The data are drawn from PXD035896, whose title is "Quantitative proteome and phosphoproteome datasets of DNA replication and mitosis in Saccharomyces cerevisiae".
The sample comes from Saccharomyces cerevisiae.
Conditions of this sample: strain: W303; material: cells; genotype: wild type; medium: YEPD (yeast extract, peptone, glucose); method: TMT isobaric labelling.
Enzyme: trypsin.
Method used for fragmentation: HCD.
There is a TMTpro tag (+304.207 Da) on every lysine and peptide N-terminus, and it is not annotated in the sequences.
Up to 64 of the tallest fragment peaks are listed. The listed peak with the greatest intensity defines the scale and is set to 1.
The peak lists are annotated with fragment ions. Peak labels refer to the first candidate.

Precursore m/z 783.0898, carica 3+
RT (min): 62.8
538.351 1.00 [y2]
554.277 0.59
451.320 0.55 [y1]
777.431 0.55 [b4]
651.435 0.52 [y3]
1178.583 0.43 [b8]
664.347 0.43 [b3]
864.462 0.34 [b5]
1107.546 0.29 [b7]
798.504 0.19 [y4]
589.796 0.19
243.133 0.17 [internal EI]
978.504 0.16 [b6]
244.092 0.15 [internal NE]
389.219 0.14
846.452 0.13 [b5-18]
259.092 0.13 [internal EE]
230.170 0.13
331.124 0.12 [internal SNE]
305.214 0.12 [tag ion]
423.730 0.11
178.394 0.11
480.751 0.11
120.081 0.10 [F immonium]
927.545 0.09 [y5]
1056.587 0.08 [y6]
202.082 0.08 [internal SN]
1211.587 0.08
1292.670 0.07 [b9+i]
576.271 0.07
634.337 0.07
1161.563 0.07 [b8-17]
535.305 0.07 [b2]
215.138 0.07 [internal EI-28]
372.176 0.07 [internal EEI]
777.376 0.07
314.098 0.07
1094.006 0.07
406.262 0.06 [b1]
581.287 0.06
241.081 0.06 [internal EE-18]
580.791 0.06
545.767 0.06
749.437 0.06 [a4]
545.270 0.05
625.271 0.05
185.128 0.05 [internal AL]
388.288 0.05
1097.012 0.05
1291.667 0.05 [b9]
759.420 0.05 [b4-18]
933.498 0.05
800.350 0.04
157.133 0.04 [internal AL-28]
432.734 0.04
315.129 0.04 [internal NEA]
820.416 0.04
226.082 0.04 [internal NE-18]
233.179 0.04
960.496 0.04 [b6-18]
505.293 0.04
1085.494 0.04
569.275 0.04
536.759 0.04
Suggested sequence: TEEISNEALEEFISK, firm
Modified residues: only the fixed ones | Theoretical neutral mass: 2346.2452 Da | Error: +1.0 ppm | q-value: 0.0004 | From protein: Protein SEY1 (SEY1, Q99287) | Residues: 303-317 | Order not shown by the fragments: none